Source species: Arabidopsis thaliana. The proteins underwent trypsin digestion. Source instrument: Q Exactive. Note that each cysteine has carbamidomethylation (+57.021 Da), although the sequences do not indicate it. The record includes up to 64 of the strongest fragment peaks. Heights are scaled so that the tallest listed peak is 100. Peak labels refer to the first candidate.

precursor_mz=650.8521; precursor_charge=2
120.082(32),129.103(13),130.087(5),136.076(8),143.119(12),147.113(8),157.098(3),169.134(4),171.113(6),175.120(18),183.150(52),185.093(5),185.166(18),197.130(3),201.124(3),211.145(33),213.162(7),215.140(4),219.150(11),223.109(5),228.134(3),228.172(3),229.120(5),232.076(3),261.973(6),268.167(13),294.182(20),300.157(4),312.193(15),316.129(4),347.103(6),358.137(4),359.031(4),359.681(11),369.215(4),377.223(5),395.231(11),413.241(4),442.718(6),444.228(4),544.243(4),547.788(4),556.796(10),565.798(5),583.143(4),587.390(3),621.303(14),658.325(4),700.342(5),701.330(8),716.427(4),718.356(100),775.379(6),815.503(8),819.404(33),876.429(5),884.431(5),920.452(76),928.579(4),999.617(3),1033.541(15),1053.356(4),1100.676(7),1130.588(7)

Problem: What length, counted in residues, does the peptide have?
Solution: Its length is 12 residues.

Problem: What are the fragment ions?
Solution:
175.120	y1 +R
621.303	y5
718.356	y6 +P
359.681	y6^2
819.404	y7 +T
920.452	y8 +T
1033.541	y9 +L
1130.588	y10 +P
565.798	y10^2
171.113	b2 +GL
268.167	b3 +P
700.342	y6-H2O
701.330	y6-NH3
556.796	y10-H2O^2
143.119	a2
183.150	internal LP-CO
197.130	internal LT-H2O
211.145	internal LP
215.140	internal LT
294.182	internal PLT-H2O
300.157	internal TTP
312.193	internal PLT
413.241	internal PLTT
544.243	internal PPFSD
120.082	imm(F)

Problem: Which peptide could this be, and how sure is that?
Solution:
1. GLPLTTPPFSDR (prob. 0.99)

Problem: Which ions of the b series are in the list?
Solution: b2 and b3.